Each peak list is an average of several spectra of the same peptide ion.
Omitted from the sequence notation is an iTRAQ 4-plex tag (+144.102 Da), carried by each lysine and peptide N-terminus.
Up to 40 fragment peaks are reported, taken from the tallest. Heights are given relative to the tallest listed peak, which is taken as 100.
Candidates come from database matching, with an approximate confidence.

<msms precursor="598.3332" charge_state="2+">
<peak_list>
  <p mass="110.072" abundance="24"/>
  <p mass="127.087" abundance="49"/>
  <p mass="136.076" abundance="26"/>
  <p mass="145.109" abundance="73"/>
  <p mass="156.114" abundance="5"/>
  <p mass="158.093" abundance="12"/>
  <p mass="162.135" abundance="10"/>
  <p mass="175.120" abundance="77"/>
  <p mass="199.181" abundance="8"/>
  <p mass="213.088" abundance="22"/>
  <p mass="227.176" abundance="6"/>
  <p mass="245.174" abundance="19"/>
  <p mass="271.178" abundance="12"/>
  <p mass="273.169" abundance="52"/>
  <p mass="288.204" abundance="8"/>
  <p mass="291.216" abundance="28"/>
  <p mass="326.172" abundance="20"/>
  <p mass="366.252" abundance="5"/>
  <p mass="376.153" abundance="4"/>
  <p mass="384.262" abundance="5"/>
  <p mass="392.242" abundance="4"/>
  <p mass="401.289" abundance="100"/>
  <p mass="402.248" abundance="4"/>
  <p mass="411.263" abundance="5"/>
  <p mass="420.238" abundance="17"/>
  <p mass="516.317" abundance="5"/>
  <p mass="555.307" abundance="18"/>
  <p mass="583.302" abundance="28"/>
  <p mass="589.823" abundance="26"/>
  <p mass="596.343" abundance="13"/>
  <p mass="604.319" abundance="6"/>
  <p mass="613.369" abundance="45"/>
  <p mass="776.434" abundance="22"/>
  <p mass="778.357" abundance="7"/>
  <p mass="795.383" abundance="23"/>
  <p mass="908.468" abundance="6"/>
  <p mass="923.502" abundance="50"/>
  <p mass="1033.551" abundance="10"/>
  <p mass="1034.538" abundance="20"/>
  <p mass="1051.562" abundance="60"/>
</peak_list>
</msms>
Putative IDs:
- QFYPDLIR: 99%
PTMs: only the fixed ones
Matched intensity: 76%
Backbone bonds with an ion: 7 of 7
Peak labels:
- Imm-Y, 136.076
- whole tag, 145.109
- y1-NH3, 158.093
- y1, 175.120
- internal LI-CO, 199.181
- internal PD, 213.088
- internal LI, 227.176
- a1, 245.174
- y2-NH3, 271.178
- b1, 273.169
- y2, 288.204
- internal PDL, 326.172
- internal YPD, 376.153
- y3-NH3, 384.262
- a2, 392.242
- y3, 401.289
- b2, 420.238
- y4, 516.317
- a3, 555.307
- b3, 583.302
- precursor-NH3 2+, 589.823
- y5-NH3, 596.343
- y5, 613.369
- y6, 776.434
- b5-NH3, 778.357
- b5, 795.383
- b6, 908.468
- y7, 923.502

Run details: The origin of the sample is Plasmodium falciparum. Peptide fragmentation: HCD.